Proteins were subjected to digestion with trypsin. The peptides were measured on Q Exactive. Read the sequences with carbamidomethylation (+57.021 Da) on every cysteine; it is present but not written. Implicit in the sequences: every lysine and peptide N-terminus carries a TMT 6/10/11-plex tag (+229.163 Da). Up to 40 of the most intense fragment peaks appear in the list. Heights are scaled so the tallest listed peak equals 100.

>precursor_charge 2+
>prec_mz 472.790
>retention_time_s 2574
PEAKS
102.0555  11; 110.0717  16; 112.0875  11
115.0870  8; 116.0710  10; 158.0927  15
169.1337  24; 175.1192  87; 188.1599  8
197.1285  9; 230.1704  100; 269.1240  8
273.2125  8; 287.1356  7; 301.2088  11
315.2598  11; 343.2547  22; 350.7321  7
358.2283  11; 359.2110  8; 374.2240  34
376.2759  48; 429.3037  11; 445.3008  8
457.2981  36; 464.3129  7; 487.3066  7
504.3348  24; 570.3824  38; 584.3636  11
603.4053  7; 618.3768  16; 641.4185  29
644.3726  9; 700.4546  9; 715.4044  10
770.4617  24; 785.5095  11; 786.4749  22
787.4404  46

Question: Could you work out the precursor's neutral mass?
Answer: A neutral mass of 943.565 Da follows from (m/z − 1.00728) × 2.

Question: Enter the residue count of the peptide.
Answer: Number of residues: 7.

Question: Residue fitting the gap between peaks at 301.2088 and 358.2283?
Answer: The two peaks differ by 57.0195; this matches glycine (G), residue mass 57.0215.

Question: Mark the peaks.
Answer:
175.12,y1+
644.37,y6+
301.21,b1+
358.23,b2+
457.30,b3+
570.38,b4+
641.42,b5+
770.46,b6+
158.09,y1-NH3+
287.14,y2-NH3+
273.21,a1+
429.30,a3+
102.06,imm. E
112.09,imm. R-NH3
230.17,intact tag

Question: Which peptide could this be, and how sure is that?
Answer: AGVLAER
Confidence: 99%

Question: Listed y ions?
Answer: y1 and y6.

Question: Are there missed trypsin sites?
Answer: It has none.

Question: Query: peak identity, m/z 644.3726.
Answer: At m/z 644.3726: y6+, corresponding to the last 6 residues (GVLAER), charge 1+.